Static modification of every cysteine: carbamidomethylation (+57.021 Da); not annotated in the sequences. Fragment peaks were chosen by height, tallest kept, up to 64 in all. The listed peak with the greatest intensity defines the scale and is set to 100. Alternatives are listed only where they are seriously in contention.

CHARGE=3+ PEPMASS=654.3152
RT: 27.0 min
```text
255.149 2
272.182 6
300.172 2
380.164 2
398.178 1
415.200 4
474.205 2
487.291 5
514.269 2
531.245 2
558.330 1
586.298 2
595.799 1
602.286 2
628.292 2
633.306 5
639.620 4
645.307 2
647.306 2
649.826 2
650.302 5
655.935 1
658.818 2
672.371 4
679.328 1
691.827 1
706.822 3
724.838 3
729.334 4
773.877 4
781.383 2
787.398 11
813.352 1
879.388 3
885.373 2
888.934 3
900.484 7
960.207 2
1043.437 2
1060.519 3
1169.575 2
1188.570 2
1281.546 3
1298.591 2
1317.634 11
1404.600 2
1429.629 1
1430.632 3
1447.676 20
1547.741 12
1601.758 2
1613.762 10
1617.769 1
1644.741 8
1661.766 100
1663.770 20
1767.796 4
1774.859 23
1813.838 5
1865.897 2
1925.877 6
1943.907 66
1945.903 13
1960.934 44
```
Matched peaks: y4 = 487.291, y5 +A = 558.330, y6 +N = 672.371, y7 +D = 787.398, y8 +I = 900.484, y9 +C = 1060.519, y10 +Q = 1188.570, y11++ +Q = 658.818, y12 +M = 1447.676, y13++ +V = 773.877, y14 +D = 1661.766, y15 +I = 1774.859, b2 +WI = 300.172, b3 +D = 415.200, b4 +V = 514.269, b5 +M = 645.307, y11-NH3++ = 650.302, y14-NH3 = 1644.741, parent = 1960.934, internal DVMQ = 474.205
Rank 1: WIDVMQQCIDNAPDKK
Confidence in the match: almost certain, 99%
Mods: only the fixed ones
Calculated mass: 1959.9183 Da
Intensity explained: 53%
Protein match: inorganic diphosphatase (AM587_10007706, W2HIV5)
Location: 112-127
Measured neutral mass: 1959.924 Da
Order not fixed by the main ion series: P13-K16

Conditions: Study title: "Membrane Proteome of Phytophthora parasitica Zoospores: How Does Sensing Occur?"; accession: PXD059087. Taxonomy: Phytophthora nicotianae. Recorded for this sample: material: zoospore flagella membrane fraction; time: zoospore stage; medium: V8 liquid medium, then 2% water agar for 7 days, zoospores released in water; extract: membrane-enriched (Mem-PER), SDS-PAGE gel band in-gel tryptic digest. The digesting enzyme was trypsin. Instrument = timsTOF Pro.